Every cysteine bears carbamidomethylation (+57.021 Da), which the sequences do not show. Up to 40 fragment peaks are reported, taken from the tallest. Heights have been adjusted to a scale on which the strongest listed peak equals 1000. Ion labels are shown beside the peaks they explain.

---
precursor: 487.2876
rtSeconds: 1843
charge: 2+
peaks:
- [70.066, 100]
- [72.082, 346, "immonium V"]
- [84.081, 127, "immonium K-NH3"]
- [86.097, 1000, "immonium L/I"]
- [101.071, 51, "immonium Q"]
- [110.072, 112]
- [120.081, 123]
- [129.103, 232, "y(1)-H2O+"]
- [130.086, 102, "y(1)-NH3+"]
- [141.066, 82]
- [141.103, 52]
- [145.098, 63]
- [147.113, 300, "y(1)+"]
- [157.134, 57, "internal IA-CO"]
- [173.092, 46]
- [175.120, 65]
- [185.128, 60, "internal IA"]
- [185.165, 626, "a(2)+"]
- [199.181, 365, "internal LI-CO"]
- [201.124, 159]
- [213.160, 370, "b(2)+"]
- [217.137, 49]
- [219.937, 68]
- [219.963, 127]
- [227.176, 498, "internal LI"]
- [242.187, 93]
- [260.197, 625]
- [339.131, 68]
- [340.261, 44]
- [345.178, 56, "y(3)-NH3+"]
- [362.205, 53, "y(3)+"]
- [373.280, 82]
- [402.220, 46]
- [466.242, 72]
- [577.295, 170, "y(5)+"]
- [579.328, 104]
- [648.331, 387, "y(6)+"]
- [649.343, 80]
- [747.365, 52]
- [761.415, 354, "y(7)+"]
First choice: VLIASQQSK
Confidence: 99%
PTMs: none; Monoisotopic mass: 972.5604 Da; Explained intensity: 69%; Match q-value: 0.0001; Protein's organism: Drosophila melanogaster

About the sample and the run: Origin (species): Drosophila melanogaster. Sample details: material: flight muscle. Digestion protease: trypsin. Setup: Q Exactive HF, HCD.